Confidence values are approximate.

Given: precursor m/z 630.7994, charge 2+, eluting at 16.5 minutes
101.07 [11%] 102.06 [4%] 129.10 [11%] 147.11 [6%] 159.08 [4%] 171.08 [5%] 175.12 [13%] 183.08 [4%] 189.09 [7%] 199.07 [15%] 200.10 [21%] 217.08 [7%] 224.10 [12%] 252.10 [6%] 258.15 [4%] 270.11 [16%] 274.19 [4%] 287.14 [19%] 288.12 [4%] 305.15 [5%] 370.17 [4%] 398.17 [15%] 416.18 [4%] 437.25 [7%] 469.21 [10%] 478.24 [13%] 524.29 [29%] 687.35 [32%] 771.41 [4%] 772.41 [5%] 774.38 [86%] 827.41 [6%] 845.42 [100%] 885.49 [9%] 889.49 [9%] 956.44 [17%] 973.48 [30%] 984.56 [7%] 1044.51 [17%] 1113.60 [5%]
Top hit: ESAQASYSYVR (confidence 99%)
Cleavages seen: 9 of 10
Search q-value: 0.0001
Annotated peaks:
101.07: immonium Q
102.06: a_1
159.08: internal SA
175.12: y_1
189.09: a_2
199.07: b_2-H2O
200.10: internal AQ
217.08: b_2
270.11: b_3-H2O
274.19: y_2
287.14: internal SAQ
288.12: b_3
398.17: b_4-H2O
416.18: b_4
437.25: y_3
469.21: b_5-H2O
478.24: y_8-H2O++
524.29: y_4
687.35: y_5
774.38: y_6
827.41: y_7-H2O
845.42: y_7
973.48: y_8
1044.51: y_9

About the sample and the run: Sample species: Desulfofundulus sp. TPOSR. Sample details: strain: TPOSR (DSM 110707); genome: GCF_011393055.1; material: cells; treatment: lactate (20 mM) as electron donor; time: mid-exponential phase. The digest was prepared with trypsin. Note that the data were acquired on Orbitrap Exploris 480 with HCD fragmentation.